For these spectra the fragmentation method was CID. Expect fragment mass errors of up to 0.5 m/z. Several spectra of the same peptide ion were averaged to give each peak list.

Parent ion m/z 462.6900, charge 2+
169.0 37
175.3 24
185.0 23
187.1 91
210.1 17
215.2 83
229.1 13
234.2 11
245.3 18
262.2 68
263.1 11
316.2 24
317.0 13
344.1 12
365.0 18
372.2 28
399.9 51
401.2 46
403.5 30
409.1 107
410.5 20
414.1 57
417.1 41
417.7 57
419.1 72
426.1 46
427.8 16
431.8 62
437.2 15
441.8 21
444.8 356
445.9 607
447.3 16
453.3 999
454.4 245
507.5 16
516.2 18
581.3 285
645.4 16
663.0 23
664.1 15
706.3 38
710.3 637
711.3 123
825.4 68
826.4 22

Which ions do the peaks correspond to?
y1 at 175.3; a2 at 187.1; b2 at 215.2; y2 at 262.2; a3 at 316.2; b4 at 401.2; y3 at 409.1; precursor-H2O++ at 453.3; b5 at 516.2; y5 at 581.3; y6 at 710.3; y6 isotope at 711.3; y7 at 825.4; y7 isotope at 826.4

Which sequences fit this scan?
VDEGDM[Oxidation]SR, probability 99%

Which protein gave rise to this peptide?
Ribonuclease 3 (rnc, P0A7Y0), residues 63 to 70.